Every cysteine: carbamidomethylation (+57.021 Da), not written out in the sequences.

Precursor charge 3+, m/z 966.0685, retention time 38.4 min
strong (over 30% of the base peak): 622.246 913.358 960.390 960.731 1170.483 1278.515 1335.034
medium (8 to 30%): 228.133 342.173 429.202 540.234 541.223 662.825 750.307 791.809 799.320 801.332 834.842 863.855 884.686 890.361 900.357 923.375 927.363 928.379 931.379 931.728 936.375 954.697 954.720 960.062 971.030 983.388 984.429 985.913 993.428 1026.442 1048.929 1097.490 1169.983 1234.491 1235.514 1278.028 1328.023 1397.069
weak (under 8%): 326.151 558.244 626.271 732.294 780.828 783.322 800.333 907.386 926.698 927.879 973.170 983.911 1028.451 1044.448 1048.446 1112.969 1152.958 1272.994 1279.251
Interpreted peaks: y5+ at 622.246, y6+ +Q at 750.307, y7+ +Y at 913.358, y8+ +I at 1026.442, y9+ +A at 1097.490, y16++ at 983.911, y17++ +E at 1048.446, y18++ +E at 1112.969, y19++ +N at 1169.983, y20++ +E at 1234.491, y21++ +S at 1278.028, y22++ +N at 1335.034, y22+++ at 890.361, b2+ +NL at 228.133, b3+ +N at 342.173, b4+ +S at 429.202, b5+ +E at 558.244, b7+ +NE at 801.332, b13++ at 799.320, b14++ +A at 834.842, b15++ +M at 900.357, y6-H2O+ at 732.294, b5-H2O+ at 540.234, b5-NH3+ at 541.223, b7-H2O+ at 783.322, b16-NH3++ at 927.363, prec-H2O+++ at 960.062, prec-NH3+++ at 960.390, prec-NH3+++ isotope at 960.731, y19++ isotope at 1170.483
Peptide matches:
  NLNSENEELQEHCAMAIYQCAEDK (0.99)
Error: -9.4 ppm
Share of listed intensity explained: 62%
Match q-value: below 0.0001
Neutral mass: 2895.184 Da
Stretches of unproven order: N1-L2, L9-C13, C20-K24

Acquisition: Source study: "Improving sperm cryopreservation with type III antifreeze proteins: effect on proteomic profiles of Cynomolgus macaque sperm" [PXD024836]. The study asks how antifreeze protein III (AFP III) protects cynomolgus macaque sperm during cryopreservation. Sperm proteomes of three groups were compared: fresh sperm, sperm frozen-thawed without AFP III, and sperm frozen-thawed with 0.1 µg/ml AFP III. Sample details: organism: Macaca fascicularis; material: sperm. Digestion was done with trypsin. The mass spectrometer was timsTOF Pro.